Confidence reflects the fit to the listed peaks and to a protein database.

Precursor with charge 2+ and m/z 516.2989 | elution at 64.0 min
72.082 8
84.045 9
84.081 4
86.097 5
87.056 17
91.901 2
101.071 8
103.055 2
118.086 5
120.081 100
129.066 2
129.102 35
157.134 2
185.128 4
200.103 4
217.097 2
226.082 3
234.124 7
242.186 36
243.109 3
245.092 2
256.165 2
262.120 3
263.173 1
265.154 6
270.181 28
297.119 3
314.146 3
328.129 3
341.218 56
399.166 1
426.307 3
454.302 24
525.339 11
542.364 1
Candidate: (+57.02)-VLAIAQNFV
Reliability: more likely than not
Measured neutral mass: 1030.583 Da
Peaks accounted for:
72.082 8 immonium V
84.045 9 immonium Q-17
84.081 4 ?
86.097 5 immonium L/I
87.056 17 immonium N
91.901 2 ?
101.071 8 immonium Q
103.055 2 ?
118.086 5 y1
120.081 100 immonium F
129.066 2 ?
129.102 35 a1
157.134 2 internal-LA-28
185.128 4 internal-LA
200.103 4 internal-AQ
217.097 2 ?
226.082 3 ?
234.124 7 internal-NF-28
242.186 36 a2
243.109 3 internal-QN
245.092 2 ?
256.165 2 internal-AIA
262.120 3 internal-NF
263.173 1 ?
265.154 6 y2
270.181 28 b2
297.119 3 ?
314.146 3 internal-AQN
328.129 3 ?
341.218 56 b3
399.166 1 ?
426.307 3 a4
454.302 24 b4
525.339 11 b5
542.364 1 ?

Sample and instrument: The sample material stems from Homo sapiens. Conditions of this sample: strain: HEK293T; material: cells; treatment: paclitaxel (mitotic arrest); time: mitosis; medium: DMEM with 10% fetal bovine serum; extract: anti-FLAG immunoprecipitation, in-gel digest. Protease for the digest: trypsin. Instrument: Q Exactive HF (fragmentation by HCD).